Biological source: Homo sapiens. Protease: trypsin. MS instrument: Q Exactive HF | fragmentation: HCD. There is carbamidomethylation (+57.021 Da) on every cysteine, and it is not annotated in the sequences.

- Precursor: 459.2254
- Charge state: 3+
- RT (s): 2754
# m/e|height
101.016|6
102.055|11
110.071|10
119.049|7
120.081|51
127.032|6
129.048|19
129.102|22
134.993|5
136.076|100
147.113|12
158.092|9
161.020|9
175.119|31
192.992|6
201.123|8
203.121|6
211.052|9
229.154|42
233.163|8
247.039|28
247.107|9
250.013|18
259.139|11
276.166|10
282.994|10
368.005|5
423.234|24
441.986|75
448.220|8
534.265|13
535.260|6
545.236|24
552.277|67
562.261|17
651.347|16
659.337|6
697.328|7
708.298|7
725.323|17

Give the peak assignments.
* 175.12 = y1
* 276.17 = y2
* 423.23 = y3
* 552.28 = y4
* 651.35 = y5
* 448.22 = b4
* 562.26 = b5
* 725.32 = b6
* 158.09 = y1-NH3
* 259.14 = y2-NH3
* 534.27 = y4-H2O
* 545.24 = b5-NH3
* 708.30 = b6-NH3
* 697.33 = a6
* 102.06 = immonium E
* 120.08 = immonium F
* 136.08 = immonium Y

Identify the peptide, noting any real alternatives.
KGN(deam)FNYVEFTR
Est. probability: 90%

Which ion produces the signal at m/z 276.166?
Identity of m/z 276.166: y2 - the last 2 residues (TR), charge 1+.

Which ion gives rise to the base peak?
m/z 136.076 corresponds to immonium Y, i.e. the immonium ion of tyrosine.